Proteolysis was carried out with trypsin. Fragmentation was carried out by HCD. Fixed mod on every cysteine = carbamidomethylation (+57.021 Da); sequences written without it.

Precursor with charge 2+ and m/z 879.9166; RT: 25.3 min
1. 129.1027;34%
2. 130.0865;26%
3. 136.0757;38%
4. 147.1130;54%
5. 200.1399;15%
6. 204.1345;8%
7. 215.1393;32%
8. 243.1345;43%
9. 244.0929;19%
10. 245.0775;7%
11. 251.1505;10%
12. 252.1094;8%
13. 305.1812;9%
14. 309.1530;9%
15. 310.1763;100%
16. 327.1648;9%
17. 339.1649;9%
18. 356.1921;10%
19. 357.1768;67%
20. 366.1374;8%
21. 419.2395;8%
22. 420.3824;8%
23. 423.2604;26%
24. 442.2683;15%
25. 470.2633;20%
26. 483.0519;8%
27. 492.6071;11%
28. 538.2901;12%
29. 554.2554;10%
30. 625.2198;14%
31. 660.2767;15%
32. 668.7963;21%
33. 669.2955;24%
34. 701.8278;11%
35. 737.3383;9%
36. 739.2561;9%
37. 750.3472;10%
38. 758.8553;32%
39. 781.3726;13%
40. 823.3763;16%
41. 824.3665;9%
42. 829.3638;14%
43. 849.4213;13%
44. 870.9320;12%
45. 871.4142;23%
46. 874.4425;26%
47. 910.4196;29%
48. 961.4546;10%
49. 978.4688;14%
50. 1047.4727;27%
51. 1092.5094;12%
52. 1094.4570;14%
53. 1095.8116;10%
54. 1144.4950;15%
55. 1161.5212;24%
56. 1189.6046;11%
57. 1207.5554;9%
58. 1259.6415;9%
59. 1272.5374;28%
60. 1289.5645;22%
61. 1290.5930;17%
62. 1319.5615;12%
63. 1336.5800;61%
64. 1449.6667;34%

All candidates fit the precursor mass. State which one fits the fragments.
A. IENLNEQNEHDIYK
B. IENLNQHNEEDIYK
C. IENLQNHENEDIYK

C, that is, IENLQNHENEDIYK.

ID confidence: very strong
Matched peaks: {"y2": 310.1763, "b3": 357.1768, "b11": 1336.5800, "y1": 147.1130, "b2": 243.1345, "immonium Y": 136.0757, "b12": 1449.6667, "y1-H2O": 129.1027, "y12(2+)": 758.8553, "a2": 215.1393, "y7": 910.4196, "y10-NH3": 1272.5374, "y8": 1047.4727, "y1-NH3": 130.0865, "y3": 423.2604, "y9": 1161.5212, "b11(2+) 13C": 669.2955, "p-NH3(2+)": 871.4142, "y10": 1289.5645, "b11(2+)": 668.7963, "b4": 470.2633, "internal EN": 244.0929, "y13(2+)": 823.3763, "b11-NH3(2+)": 660.2767, "a4": 442.2683, "y9-NH3": 1144.4950, "b8": 978.4688, "y6": 781.3726, "b7": 849.4213, "b9": 1092.5094, "y4": 538.2901, "b11-NH3": 1319.5615, "y11(2+)": 701.8278, "y12-NH3(2+)": 750.3472, "internal NLQ": 356.1921, "b3-H2O": 339.1649, "internal NH": 252.1094, "internal ED": 245.0775}